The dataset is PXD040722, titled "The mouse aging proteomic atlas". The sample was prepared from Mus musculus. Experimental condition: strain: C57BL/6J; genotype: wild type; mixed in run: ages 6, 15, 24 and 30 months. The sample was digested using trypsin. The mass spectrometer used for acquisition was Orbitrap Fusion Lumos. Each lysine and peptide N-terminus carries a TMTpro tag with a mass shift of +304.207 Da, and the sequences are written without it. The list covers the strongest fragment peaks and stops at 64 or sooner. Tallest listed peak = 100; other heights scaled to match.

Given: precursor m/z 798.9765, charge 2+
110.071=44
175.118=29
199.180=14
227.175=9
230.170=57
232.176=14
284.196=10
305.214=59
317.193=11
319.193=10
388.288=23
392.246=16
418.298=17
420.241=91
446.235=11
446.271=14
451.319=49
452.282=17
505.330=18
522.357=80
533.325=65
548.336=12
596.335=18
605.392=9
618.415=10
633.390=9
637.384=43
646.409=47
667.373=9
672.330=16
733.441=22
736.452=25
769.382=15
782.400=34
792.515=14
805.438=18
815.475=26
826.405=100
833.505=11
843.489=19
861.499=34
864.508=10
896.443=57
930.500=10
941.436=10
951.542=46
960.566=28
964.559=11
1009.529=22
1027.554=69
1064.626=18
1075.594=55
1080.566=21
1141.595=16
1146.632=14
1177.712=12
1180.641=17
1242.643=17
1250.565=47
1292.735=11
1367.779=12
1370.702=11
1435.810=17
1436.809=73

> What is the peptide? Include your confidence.
DIISQVDAK
How sure: 99%
Other contenders: none found

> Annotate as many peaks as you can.
451.319 y1 +K, 522.357 y2 +A, 637.384 y3 +D, 736.452 y4 +V, 864.508 y5 +Q, 951.542 y6 +S, 1064.626 y7 +I, 1177.712 y8 +I, 420.241 b1 +D, 533.325 b2 +I, 646.409 b3 +I, 733.441 b4 +S, 861.499 b5 +Q, 960.566 b6 +V, 1075.594 b7 +D, 1146.632 b8 +A, 843.489 b5-H2O, 392.246 a1, 505.330 a2, 618.415 a3, 833.505 a5, 199.180 internal II-CO, 227.175 internal II, 305.214 cleaved tag

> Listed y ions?
y1, y2, y3, y4, y5, y6, y7 and y8.

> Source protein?
Rho guanine nucleotide exchange factor 18 (Arhgef18, Q6P9R4), residues 674 to 682.

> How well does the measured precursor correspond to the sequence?
m/z (calc) = 798.9763; error = +0.3 ppm.

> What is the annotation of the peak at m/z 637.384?
Assignment for m/z 637.384: y3, i.e. the last 3 residues (DAK), charge 1+.